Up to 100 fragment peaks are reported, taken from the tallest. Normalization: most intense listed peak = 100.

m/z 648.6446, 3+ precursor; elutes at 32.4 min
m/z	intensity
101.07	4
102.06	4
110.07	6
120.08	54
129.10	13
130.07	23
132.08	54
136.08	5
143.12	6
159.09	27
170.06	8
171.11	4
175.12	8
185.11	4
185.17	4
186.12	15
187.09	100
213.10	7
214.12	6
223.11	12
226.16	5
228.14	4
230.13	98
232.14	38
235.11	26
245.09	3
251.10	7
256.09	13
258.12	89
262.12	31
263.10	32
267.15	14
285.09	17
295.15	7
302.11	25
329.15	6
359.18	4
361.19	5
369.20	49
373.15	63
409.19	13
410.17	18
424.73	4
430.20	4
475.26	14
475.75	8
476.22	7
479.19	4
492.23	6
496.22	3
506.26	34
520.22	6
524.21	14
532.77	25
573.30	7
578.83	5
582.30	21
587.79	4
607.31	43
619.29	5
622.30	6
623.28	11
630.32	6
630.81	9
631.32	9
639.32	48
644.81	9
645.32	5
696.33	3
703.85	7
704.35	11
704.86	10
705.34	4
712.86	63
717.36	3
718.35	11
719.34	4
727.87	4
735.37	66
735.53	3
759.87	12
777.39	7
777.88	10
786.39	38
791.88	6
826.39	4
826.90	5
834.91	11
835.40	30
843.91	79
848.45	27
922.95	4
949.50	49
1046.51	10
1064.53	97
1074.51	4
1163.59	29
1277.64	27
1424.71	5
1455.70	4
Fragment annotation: [(175.12, "y1 +R"), (232.14, "y2 +G"), (369.20, "y3 +H"), (506.26, "y4 +H"), (607.31, "y5 +T"), (735.37, "y6 +Q"), (848.45, "y7 +I"), (424.73, "y7(2+)"), (949.50, "y8 +T"), (1064.53, "y9 +D"), (532.77, "y9(2+)"), (1163.59, "y10 +V"), (582.30, "y10(2+)"), (1277.64, "y11 +N"), (639.32, "y11(2+)"), (1424.71, "y12 +F"), (712.86, "y12(2+)"), (786.39, "y13(2+) +F"), (843.91, "y14(2+) +D"), (258.12, "b2 +AW"), (373.15, "b3 +D"), (520.22, "b4 +F"), (717.36, "y6-H2O"), (718.35, "y6-NH3"), (359.18, "y6-H2O(2+)"), (1046.51, "y9-H2O"), (573.30, "y10-H2O(2+)"), (630.32, "y11-H2O(2+)"), (630.81, "y11-NH3(2+)"), (703.85, "y12-H2O(2+)"), (704.35, "y12-NH3(2+)"), (777.39, "y13-H2O(2+)"), (777.88, "y13-NH3(2+)"), (834.91, "y14-H2O(2+)"), (835.40, "y14-NH3(2+)"), (230.13, "a2"), (492.23, "a4"), (186.12, "internal NV-CO"), (214.12, "internal NV"), (235.11, "internal DF-CO"), (262.12, "internal FN"), (263.10, "internal DF"), (267.15, "internal FF-CO"), (295.15, "internal FF"), (302.11, "internal WD"), (329.15, "internal NVD"), (361.19, "internal FNV"), (409.19, "internal FFN"), (410.17, "internal DFF"), (430.20, "internal NVDT"), (476.22, "internal FNVD"), (101.07, "imm(Q)"), (110.07, "imm(H)"), (120.08, "imm(F)"), (159.09, "imm(W)")]
Suggested sequence: AWDFFNVDTIQTHHGR
Certainty: 99%
Close rivals: none close
Modified residues: none
Formula: C88H122N26O25
Cleavages seen: 14 of 15
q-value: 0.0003
Protein match: 2-oxoglutarate ferredoxin oxidoreductase subunit beta (SAMN02745219_02101, A0A1M6HU90)
Order not shown by the fragments: A1-W2

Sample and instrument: Sample species: Desulfofundulus sp. TPOSR. Sample conditions: strain: TPOSR (DSM 110707); genome: GCF_011393055.1; material: cells; treatment: lactate (20 mM) as electron donor; time: mid-exponential phase. Digestion: trypsin. Note that the data were acquired on Orbitrap Exploris 480 with HCD fragmentation.